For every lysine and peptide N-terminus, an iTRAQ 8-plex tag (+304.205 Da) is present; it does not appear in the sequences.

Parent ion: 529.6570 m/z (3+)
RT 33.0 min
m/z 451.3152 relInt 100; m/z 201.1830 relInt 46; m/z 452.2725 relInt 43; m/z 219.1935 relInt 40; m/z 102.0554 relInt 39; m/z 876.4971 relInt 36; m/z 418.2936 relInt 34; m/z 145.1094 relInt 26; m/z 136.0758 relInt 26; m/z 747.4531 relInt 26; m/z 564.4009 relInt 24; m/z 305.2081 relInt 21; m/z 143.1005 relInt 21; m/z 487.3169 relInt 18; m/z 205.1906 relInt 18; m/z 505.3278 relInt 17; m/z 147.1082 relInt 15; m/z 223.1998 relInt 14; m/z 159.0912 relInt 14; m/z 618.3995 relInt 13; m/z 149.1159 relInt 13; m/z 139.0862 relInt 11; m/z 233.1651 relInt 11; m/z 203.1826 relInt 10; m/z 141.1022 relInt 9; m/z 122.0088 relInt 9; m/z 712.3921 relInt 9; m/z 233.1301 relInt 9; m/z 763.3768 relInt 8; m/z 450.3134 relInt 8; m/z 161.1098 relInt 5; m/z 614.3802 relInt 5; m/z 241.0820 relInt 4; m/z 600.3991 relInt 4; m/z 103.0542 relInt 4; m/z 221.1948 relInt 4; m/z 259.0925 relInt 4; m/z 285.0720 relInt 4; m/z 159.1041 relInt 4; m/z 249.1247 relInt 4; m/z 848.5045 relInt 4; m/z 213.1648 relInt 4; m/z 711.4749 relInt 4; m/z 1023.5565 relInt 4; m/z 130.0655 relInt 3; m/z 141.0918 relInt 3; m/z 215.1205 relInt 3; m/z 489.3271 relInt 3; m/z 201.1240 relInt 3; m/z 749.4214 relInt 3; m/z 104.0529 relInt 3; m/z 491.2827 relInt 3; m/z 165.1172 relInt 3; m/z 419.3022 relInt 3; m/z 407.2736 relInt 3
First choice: LSLEEFIK
Posterior probability: 0.99
Runners-up: none in contention
Mods: only the fixed ones
Molecular formula: C60[13C]14H123N15[15N]2O20
Calculated monoisotopic mass: 1585.9541 Da
Precursor error: -3.1 ppm
Share of listed intensity explained: 40%
Cleavages seen: 6 of 7
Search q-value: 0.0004
Order not shown by the fragments: L3-E4
Identified fragments:
- 451.32: y_1
- 564.40: y_2
- 711.47: y_3
- 418.29: b_1
- 505.33: b_2
- 747.45: b_4
- 876.50: b_5
- 1023.56: b_6
- 487.32: b_2-H2O
- 600.40: b_3-H2O
- 848.50: a_5
- 102.06: imm. E

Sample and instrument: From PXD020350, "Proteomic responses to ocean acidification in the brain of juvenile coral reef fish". The sample derives from Acanthochromis polyacanthus. The sample: material: whole brain; time: juvenile, 5 weeks old; extract: protein, tryptic peptides, SCX fractionated; mixed channels: control and elevated CO2 (short-term, long-term, inter-generational) for sensitive and tolerant parental phenotypes. The digesting enzyme was trypsin. Instrument of acquisition: Q Exactive HF.